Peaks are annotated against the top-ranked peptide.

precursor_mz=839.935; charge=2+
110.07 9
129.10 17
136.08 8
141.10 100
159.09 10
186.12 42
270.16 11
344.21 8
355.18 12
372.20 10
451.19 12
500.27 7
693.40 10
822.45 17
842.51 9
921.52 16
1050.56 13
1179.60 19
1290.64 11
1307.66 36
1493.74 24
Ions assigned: y_5 at 693.40 | y_6 at 822.45 | y_7 at 921.52 | y_8 at 1050.56 | y_9 at 1179.60 | y_10 at 1307.66 | y_11 at 1493.74 | b_1 at 186.12 | b_2 at 372.20 | b_3 at 500.27 | y_1-H2O at 129.10 | y_10-NH3 at 1290.64 | b_2-NH3 at 355.18 | a_2 at 344.21 | Imm-Y at 136.08 | Imm-W at 159.09
Peptide call: [Carbamidomethyl]-KWQEEVEVYRQK (good, 90%)
PTMs: carbamidomethylation on the N-terminus; Calculated mass: 1677.8475 Da; Backbone bonds with an ion: 7 of 11; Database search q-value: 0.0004; Protein: Apolipoprotein A-I (APOA1, A0A9L0RR06); Residues: 130-141; Observed mass: 1677.855 Da; Residues the ladder does not order: V8-K12

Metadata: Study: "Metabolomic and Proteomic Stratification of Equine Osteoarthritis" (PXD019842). Species sampled: Equus caballus. Experimental condition: material: synovial fluid; extract: ProteoMiner depleted. Proteins were cut into peptides with trypsin. The experiment used Q Exactive as its mass spectrometer.